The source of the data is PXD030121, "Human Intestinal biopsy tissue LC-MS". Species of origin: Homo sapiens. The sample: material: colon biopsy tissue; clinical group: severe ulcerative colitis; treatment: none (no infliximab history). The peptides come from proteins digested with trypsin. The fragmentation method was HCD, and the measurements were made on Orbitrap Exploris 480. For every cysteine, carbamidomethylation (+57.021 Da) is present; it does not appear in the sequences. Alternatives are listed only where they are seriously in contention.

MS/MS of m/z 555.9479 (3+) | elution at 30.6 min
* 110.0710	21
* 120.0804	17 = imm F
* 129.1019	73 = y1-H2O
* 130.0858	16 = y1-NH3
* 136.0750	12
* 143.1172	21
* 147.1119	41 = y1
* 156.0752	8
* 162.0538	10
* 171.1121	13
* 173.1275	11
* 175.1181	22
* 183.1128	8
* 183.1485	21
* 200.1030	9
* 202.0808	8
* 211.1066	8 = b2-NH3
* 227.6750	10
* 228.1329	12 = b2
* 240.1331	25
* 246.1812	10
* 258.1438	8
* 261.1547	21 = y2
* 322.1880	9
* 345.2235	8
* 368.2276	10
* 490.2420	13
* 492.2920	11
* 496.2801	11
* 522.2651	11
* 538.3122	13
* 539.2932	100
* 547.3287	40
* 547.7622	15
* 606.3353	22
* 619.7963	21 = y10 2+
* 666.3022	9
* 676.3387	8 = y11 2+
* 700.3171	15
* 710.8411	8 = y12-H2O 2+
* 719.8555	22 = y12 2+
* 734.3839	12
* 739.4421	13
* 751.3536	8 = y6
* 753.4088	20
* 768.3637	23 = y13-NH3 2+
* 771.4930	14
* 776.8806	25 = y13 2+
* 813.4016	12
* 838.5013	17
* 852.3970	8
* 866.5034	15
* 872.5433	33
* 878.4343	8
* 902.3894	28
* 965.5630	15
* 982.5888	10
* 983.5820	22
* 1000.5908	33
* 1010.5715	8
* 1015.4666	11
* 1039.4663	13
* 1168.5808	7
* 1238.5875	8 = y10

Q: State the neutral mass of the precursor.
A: It comes to 1664.822 Da, via (m/z − 1.00728) × 3.

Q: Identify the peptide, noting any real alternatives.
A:
- INSLTEEKDDFINK (confidence 0.99)

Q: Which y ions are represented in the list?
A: y1, y2, y6, y10, y11, y12 and y13.

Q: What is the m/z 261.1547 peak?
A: The signal at m/z 261.1547 is annotated y2: the last 2 residues (NK), charge 1+.

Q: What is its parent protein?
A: GRIP and coiled-coil domain-containing protein 2 (GCC2, Q8IWJ2), residues 589 to 602.